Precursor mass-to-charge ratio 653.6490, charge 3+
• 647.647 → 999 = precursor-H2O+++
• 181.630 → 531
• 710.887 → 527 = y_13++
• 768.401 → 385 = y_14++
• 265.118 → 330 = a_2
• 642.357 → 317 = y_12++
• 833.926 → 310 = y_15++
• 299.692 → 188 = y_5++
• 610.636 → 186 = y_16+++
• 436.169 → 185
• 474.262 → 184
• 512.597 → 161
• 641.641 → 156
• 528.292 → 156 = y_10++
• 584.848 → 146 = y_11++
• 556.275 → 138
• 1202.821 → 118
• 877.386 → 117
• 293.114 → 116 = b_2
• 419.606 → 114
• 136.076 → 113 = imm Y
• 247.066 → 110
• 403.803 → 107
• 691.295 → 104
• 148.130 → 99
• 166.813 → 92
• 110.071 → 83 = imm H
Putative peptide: EYMDHDLTGLADRPGLR
Match confidence: fairly confident, 90%
Other candidates: none
PTMs: none
Error: -3.3 ppm
Backbone bonds with an ion: 8 of 16
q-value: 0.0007
Cleavage: one end was not made by the enzyme
Order not fixed by the main ion series: T8-D12, R13-R17

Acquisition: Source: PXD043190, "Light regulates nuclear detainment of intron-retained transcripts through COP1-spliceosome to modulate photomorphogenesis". Source species: Arabidopsis thaliana. Recorded for this sample: genotype: DCS2 overexpression (YFP tag); treatment: immunoprecipitation bait DCS2 (YFP tag). Proteolytic enzyme: trypsin. Data were collected with HCD fragmentation on Orbitrap Fusion.